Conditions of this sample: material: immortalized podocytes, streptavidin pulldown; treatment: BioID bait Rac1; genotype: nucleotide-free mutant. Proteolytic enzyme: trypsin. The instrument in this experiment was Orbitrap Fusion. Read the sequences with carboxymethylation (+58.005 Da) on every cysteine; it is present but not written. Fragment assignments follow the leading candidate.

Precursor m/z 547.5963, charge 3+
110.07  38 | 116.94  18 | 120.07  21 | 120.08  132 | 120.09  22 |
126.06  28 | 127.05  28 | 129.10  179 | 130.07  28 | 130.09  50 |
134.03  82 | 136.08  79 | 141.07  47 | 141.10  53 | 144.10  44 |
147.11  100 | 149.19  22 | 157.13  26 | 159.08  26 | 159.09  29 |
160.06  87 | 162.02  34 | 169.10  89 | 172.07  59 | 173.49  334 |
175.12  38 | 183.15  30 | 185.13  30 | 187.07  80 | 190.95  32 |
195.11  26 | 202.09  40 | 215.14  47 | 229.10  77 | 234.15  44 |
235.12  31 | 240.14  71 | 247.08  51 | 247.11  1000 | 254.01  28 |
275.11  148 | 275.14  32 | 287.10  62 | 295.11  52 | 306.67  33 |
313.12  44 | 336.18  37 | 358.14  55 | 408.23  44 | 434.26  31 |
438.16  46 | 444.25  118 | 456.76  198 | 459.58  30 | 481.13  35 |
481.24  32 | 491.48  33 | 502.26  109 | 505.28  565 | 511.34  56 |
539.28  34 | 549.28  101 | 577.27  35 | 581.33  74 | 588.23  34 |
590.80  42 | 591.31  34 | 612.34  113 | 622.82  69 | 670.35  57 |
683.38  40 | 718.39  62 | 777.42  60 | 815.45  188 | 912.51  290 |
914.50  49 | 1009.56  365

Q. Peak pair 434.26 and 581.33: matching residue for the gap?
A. The residue matching the gap of 147.07 is phenylalanine (F), residue mass 147.07.

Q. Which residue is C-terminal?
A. Lysine [K].

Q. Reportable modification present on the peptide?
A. No, none.

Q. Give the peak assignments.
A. Imm-H at 110.07, Imm-F at 120.08, y1-H2O at 129.10, y1-NH3 at 130.09, a1 at 134.03, y1 at 147.11, int(LA-CO) at 157.13, int(AD-CO) at 159.08, int(GN) at 172.07, int(LA) at 185.13, int(AD) at 187.07, int(PP) at 195.11, y2 at 234.15, int(PH) at 235.12, a2 at 247.11, b2 at 275.11, int(DGN) at 287.10, int(ADGN) at 358.14, y7(2+) at 408.23, y4 at 434.26, y8(2+) at 456.76, y9(2+) at 505.28, y5 at 581.33, y11(2+) at 590.80, y6 at 718.39, y7 at 815.45, y8 at 912.51, y9 at 1009.56

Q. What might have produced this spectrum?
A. CLADGNPPPHFSISK
Match probability: 99%

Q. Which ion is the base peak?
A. m/z 247.11 is a2: the first 2 residues (CL), charge 1+, minus CO.

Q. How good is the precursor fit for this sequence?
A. The expected m/z is 547.5961, making the error +0.4 ppm.

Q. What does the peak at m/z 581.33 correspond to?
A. m/z 581.33 is due to y5, that is, the last 5 residues (FSISK), charge 1+.

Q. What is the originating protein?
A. Cell surface glycoprotein MUC18 (MCAM, P43121), residues 272 to 286.